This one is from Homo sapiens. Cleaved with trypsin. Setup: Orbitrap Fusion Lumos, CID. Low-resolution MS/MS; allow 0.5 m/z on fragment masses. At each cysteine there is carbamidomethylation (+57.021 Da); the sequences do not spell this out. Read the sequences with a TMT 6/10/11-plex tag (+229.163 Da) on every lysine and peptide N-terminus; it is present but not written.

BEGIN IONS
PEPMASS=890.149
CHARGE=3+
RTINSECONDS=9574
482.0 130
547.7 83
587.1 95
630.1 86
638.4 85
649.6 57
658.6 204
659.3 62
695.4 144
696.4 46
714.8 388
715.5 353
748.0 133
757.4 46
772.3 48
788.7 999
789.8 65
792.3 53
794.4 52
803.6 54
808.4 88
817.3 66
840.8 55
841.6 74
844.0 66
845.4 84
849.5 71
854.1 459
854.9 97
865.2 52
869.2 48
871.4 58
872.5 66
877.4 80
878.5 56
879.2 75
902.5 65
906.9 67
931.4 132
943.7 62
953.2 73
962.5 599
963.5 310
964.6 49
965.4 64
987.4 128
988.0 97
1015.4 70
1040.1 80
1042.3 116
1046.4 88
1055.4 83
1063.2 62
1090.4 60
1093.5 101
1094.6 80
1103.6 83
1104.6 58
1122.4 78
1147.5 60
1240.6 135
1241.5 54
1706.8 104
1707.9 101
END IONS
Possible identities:
#1 EEALSTGGLDLIFMPGLGFDK (0.90)
Monoisotopic mass: 2667.4235 Da | Share of listed intensity explained: 57% | Bonds covered: 9 of 20 | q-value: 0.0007 | Source protein: 5-formyltetrahydrofolate cyclo-ligase (MTHFS, P49914) | Location: 121-141 | Organism: Homo sapiens | Residues whose order the peaks leave open: E1-A3, L4-L11, F19-K21
Annotation: 788.7: b13++, 962.5: y7+, 854.1: b14++, 714.8: b12++, 963.5: y7+ isotope, 658.6: b11++, 695.4: y4+, 1240.6: y9+, 931.4: b16++, 482.0: y7++, 987.4: b17++, 1706.8: b14+, 1093.5: y8+, 1707.9: b14+ isotope, 808.4: y5+, 638.4: y3+, 1055.4: y18++, 1094.6: y8+ isotope, 902.5: b15++, 1241.5: y9+ isotope, 696.4: y4+ isotope